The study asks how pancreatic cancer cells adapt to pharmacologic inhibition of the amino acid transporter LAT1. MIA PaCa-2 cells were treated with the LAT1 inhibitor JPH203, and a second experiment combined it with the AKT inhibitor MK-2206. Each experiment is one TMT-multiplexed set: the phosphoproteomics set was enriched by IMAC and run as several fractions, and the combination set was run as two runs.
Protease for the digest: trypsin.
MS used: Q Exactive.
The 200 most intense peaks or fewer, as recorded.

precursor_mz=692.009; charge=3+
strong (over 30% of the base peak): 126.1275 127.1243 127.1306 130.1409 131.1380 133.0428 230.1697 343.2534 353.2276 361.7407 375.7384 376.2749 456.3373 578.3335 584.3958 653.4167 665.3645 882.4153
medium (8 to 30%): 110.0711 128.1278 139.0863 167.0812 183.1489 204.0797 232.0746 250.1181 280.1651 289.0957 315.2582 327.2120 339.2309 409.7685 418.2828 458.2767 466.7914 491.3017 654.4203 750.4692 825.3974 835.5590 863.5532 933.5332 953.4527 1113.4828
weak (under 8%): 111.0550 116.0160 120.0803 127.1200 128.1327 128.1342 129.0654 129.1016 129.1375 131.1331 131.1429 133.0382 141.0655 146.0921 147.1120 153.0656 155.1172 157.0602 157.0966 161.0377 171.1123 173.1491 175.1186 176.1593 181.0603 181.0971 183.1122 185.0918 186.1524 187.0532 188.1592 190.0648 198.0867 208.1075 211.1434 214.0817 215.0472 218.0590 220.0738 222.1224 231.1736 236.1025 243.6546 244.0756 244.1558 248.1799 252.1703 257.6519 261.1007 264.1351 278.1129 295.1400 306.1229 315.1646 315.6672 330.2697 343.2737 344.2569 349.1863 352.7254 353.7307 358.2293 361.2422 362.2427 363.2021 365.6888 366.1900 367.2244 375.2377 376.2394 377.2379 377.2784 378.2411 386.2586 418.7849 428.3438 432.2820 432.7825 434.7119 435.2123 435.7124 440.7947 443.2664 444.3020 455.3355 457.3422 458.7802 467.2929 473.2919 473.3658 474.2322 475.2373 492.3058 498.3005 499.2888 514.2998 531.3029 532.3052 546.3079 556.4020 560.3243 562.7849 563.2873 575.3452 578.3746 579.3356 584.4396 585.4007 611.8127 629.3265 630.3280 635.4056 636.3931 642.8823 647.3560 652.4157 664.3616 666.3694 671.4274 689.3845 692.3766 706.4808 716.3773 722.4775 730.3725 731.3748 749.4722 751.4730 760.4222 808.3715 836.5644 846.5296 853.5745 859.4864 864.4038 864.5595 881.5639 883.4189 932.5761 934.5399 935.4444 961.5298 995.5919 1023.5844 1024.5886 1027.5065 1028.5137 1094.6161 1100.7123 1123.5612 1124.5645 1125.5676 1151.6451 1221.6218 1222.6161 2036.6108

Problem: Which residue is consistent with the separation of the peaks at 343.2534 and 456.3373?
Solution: The residue mass of leucine or isoleucine (L/I) is 113.0841, which matches the gap of 113.0839.

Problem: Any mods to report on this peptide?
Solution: Yes. Present: a TMT 6/10/11-plex tag on the N-terminus, phosphorylation on S4, carbamidomethylation on C7, carbamidomethylation on C10 and a TMT 6/10/11-plex tag on K14.

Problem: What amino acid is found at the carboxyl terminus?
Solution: Residue: lysine (K).

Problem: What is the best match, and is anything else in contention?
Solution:
#1 [TMT6plex]-LLQS[Phospho]PLC[Carbamidomethyl]AGC[Carbamidomethyl]SSDK[TMT6plex] (very high)

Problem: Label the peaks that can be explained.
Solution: 376.2749 (y1), 491.3017 (y2), 578.3335 (y3), 665.3645 (y4), 825.3974 (y5), 882.4153 (y6), 953.4527 (y7), 1113.4828 (y8), 343.2534 (b1), 456.3373 (b2), 584.3958 (b3), 961.5298 (b6), 473.2919 (y2-H2O), 560.3243 (y3-H2O), 647.3560 (y4-H2O), 808.3715 (y5-NH3), 864.4038 (y6-H2O), 935.4444 (y7-H2O), 653.4167 (b4-H3PO4), 750.4692 (b5-H3PO4), 863.5532 (b6-H3PO4), 1023.5844 (b7-H3PO4), 1094.6161 (b8-H3PO4), 1151.6451 (b9-H3PO4), 315.2582 (a1), 428.3438 (a2), 556.4020 (a3), 933.5332 (a6), 129.0654 (AG internal), 183.1489 (PL-CO internal), 190.0648 (GC[Carbamidomethyl]-CO internal), 204.0797 (C[Carbamidomethyl]A-CO internal), 211.1434 (PL internal), 218.0590 (GC[Carbamidomethyl] internal), 232.0746 (C[Carbamidomethyl]A internal), 289.0957 (C[Carbamidomethyl]AG internal), 133.0428 (imm. C(cam)), 230.1697 (whole tag), 126.1275 (tag reporter), 127.1200 (tag reporter), 127.1243 (tag reporter), 127.1306 (tag reporter), 128.1278 (tag reporter), 128.1327 (tag reporter), 128.1342 (tag reporter), 129.1375 (tag reporter), 130.1409 (tag reporter), 131.1331 (tag reporter), 131.1380 (tag reporter), 131.1429 (tag reporter), 231.1736 (whole tag+i), 344.2569 (b1+i), 377.2784 (y1+i), 457.3422 (b2+i), 492.3058 (y2+i), 579.3356 (y3+i), 585.4007 (b3+i), 654.4203 (b4-H3PO4+i), 666.3694 (y4+i), 751.4730 (b5-H3PO4+i), 864.5595 (b6-H3PO4+i), 883.4189 (y6+i), 934.5399 (a6+i), 1024.5886 (b7-H3PO4+i)

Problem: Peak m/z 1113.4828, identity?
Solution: Peak at m/z 1113.4828, assigned y8: the last 8 residues (CAGCSSDK), charge 1+.